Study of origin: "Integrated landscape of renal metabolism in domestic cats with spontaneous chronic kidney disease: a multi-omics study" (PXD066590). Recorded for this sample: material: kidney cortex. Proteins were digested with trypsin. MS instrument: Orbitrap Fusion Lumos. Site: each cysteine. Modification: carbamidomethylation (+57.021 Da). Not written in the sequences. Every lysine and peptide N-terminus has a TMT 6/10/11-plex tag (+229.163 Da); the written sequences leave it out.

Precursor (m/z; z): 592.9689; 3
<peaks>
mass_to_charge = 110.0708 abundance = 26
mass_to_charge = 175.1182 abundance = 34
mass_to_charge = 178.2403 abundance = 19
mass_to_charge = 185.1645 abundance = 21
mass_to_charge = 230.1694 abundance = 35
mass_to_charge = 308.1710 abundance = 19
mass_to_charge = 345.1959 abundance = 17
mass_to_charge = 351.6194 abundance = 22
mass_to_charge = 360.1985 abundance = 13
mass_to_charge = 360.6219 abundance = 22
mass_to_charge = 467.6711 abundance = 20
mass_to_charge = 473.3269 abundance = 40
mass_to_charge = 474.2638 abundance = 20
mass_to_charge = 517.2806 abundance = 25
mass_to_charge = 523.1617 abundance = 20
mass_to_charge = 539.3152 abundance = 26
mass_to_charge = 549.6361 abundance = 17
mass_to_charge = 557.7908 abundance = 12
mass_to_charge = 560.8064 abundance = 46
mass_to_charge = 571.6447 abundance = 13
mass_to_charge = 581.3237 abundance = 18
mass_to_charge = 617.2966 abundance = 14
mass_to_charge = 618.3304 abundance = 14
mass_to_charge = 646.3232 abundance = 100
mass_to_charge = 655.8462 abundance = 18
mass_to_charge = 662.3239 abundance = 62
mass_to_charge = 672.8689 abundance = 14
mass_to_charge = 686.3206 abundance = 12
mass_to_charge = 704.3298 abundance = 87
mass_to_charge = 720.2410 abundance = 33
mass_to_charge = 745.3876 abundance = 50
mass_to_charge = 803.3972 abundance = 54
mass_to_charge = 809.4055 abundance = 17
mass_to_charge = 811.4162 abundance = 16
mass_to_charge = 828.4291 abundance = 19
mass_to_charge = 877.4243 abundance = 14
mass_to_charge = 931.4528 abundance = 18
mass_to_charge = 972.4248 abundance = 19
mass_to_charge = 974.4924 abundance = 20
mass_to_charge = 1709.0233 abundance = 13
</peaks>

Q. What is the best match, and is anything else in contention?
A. {"SAEEVTQVSQEGQR": "99%"}

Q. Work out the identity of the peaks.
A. 175.1182 (y1), 360.1985 (y3), 617.2966 (y5), 704.3298 (y6), 803.3972 (y7), 931.4528 (y8), 517.2806 (b3), 646.3232 (b4), 745.3876 (b5), 974.4924 (b7), 686.3206 (y6-H2O), 828.4291 (b6-H2O), 618.3304 (a4), 230.1694 (cleaved tag)